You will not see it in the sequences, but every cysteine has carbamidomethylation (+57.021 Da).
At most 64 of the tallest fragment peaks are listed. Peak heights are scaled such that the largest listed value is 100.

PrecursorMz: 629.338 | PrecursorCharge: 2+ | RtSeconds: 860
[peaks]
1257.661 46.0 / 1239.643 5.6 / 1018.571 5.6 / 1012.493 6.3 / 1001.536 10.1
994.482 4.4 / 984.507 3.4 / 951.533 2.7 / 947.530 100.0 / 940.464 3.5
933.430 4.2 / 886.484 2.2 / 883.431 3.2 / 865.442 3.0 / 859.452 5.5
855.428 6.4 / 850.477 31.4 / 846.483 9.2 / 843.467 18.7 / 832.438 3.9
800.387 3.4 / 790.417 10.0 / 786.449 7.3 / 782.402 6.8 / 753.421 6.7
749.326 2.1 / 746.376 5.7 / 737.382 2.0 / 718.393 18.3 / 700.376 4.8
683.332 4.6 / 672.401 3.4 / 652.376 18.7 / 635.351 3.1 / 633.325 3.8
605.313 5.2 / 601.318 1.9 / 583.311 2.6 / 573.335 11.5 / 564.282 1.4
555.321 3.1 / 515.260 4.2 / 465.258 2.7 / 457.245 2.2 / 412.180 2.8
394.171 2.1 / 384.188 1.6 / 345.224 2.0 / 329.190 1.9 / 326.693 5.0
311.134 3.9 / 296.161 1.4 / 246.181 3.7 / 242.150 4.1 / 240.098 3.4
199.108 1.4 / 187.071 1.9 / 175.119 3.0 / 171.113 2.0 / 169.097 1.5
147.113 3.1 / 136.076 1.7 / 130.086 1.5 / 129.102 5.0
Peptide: [-17.0265]-QQATKLETEVK, probability 0.99
Modifications: cyclisation to pyroglutamate on the N-terminus; Molecular formula: C54H92N14O20; Calculated monoisotopic mass: 1256.6612 Da; Intensity explained: 51%; Backbone bonds with an ion: 8 of 10; Protein: Uncharacterized protein (CHLRE_06g259100v5, A0A2K3DMK6)
Assigned peaks: 129.102 is y1-H2O; 130.086 is y1-NH3; 147.113 is y1; 240.098 is b2; 246.181 is y2; 311.134 is b3; 384.188 is a4; 394.171 is b4-H2O; 412.180 is b4; 605.313 is y5; 635.351 is b6-H2O; 718.393 is y6; 782.402 is b7; 846.483 is y7; 865.442 is b8-H2O; 947.530 is y8; 994.482 is b9-H2O; 1012.493 is b9; 1018.571 is y9; 1257.661 is prec
Likely interfering peptide: GEAGTGNVVEAVR, charge 2, m/z 629.82; its peaks: 175.119 is y1; 187.071 is b2; 345.224 is y3; 573.335 is y5; 672.401 is y6; 786.449 is y7; 843.467 is y8; 1001.536 is y10

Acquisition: The origin of the sample is Chlamydomonas reinhardtii. The sample: material: cells, membrane-enriched pellet; treatment: UV-B; time: 16 h; medium: High Salt Medium. Digestion was done with trypsin. The peptides were measured on Q Exactive HF.